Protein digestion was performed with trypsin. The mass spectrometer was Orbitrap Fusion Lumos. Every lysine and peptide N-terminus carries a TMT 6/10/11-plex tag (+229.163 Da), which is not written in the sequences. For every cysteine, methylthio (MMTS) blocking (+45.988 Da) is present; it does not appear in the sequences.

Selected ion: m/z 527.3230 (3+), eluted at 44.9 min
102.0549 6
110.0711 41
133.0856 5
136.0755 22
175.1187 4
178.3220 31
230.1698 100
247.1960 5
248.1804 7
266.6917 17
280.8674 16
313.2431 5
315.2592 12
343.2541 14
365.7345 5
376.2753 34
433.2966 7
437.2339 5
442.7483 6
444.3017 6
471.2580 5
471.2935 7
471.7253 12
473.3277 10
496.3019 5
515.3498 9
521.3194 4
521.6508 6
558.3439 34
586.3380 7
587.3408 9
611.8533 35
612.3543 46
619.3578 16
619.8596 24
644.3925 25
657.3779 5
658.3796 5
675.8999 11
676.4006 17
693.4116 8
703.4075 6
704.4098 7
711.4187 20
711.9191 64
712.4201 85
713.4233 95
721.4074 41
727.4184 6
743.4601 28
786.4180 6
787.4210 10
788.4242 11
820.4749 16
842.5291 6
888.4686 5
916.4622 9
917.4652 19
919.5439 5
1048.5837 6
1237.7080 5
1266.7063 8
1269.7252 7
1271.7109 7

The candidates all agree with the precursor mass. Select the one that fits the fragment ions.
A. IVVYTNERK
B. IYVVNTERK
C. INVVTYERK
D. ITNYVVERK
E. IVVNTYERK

Candidate D: ITNYVVERK. Count the b and y ions that match: 7 for A, 7 for B, 7 for C, 11 for D and 7 for E.

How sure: 99%
Assignments: 376.2753 = y1 | 266.6917 = y2^2 | 1237.7080 = y8 | 619.3578 = y8^2 | 343.2541 = b1 | 444.3017 = b2 | 558.3439 = b3 | 721.4074 = b4 | 820.4749 = b5 | 919.5439 = b6 | 1048.5837 = b7 | 515.3498 = y2-17 | 644.3925 = y3-17 | 743.4601 = y4-17 | 842.5291 = y5-17 | 315.2592 = a1 | 693.4116 = a4 | 521.3194 = precursor-18^3 | 521.6508 = precursor-17^3 | 102.0549 = imm. E | 136.0755 = imm. Y | 230.1698 = whole tag | 619.8596 = y8^2 isotope